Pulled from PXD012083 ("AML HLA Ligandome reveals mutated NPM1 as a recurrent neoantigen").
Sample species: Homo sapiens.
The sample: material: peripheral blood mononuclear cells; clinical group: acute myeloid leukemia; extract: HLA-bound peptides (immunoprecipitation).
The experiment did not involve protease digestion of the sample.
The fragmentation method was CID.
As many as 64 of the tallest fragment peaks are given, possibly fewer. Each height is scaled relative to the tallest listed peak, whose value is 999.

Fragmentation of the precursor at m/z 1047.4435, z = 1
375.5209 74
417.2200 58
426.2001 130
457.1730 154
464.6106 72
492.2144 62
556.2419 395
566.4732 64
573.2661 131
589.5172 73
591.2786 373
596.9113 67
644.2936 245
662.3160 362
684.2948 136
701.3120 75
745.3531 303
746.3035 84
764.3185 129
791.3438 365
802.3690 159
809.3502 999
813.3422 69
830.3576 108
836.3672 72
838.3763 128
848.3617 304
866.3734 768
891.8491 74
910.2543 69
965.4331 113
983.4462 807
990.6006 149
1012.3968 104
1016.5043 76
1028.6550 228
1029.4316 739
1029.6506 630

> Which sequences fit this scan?
FSEQVAM[Oxidation]GY (99%)

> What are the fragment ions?
y4 = 457.1730, y5 = 556.2419, y6 = 684.2948, y7 = 813.3422, b4 = 492.2144, b5 = 591.2786, b6 = 662.3160, b7 = 809.3502, b8 = 866.3734, b5-H2O = 573.2661, b6-H2O = 644.2936, b7-CH4SO = 745.3531, b7-H2O = 791.3438, b8-CH4SO = 802.3690, b8-H2O = 848.3617, a8 = 838.3763, parent-CH4SO = 983.4462, parent-H2O = 1029.4316